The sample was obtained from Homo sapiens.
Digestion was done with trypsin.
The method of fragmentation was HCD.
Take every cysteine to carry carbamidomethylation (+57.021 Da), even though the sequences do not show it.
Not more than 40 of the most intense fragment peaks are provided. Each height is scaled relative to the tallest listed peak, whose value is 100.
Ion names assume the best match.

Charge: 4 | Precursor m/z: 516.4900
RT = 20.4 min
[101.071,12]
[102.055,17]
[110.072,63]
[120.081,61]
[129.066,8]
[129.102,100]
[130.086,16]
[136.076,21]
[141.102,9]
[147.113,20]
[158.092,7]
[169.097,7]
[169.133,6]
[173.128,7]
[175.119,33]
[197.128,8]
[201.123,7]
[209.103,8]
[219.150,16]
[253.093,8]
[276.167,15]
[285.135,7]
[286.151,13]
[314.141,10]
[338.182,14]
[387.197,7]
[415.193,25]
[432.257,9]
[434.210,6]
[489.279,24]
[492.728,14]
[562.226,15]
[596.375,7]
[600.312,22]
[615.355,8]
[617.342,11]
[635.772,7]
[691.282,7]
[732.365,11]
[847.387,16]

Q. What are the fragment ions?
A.
110.072 → imm(H)
120.081 → imm(F)
175.119 → y_1
415.193 → b_3
489.279 → y_5
600.312 → y_6-NH3
102.055 → imm(E)
847.387 → y_8
276.167 → y_2
562.226 → b_4
492.728 → y_9++
286.151 → b_2
101.071 → imm(Q)
617.342 → y_6
732.365 → y_7
432.257 → y_4
253.093 → int HD
285.135 → int FH
387.197 → a_3
201.123 → int VT
158.092 → y_1-NH3
173.128 → int VT-CO

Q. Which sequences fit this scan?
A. REEM[+15.9949]EQLFHDDQGGVTR
Match probability: 0.90

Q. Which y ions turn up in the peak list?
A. y1, y2, y4, y5, y6, y7, y8 and y9.